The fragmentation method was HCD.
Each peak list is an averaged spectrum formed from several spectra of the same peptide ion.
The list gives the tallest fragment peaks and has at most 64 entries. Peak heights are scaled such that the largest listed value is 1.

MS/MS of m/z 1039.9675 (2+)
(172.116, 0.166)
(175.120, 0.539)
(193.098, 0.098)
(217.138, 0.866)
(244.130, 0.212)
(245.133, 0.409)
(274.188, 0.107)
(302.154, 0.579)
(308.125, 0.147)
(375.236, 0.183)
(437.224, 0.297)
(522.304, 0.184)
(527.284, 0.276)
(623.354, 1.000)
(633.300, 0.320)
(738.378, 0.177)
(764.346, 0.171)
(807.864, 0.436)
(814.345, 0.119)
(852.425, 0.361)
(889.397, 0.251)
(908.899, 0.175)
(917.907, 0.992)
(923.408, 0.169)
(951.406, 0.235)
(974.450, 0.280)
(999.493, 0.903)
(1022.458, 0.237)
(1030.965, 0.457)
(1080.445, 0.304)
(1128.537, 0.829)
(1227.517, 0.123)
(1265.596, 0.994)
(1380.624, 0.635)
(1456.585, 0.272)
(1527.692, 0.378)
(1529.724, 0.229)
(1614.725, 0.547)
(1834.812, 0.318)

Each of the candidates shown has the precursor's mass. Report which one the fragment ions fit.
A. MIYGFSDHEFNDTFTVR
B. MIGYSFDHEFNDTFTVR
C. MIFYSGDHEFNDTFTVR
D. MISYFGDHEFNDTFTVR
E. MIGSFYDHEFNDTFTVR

Option B. Matched fragment ions of the b and y series: 23 for A, 27 for B, 21 for C, 21 for D and 23 for E.

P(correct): 99%
What each peak is: 175.120 [y1], 217.138 [a2], 245.133 [b2], 274.188 [y2], 302.154 [b3], 308.125 [GYS internal], 375.236 [y3], 522.304 [y4], 623.354 [y5], 633.300 [y10 2+], 738.378 [y6], 764.346 [y12 2+], 807.864 [y13 2+], 814.345 [b7], 852.425 [y7], 889.397 [y14 2+], 908.899 [y15-H2O 2+], 917.907 [y15 2+], 923.408 [a8], 951.406 [b8], 974.450 [y16 2+], 999.493 [y8], 1030.965 [parent-H2O 2+], 1080.445 [b9], 1128.537 [y9], 1227.517 [b10], 1265.596 [y10], 1380.624 [y11], 1456.585 [b12], 1527.692 [y12], 1614.725 [y13], 1834.812 [y15]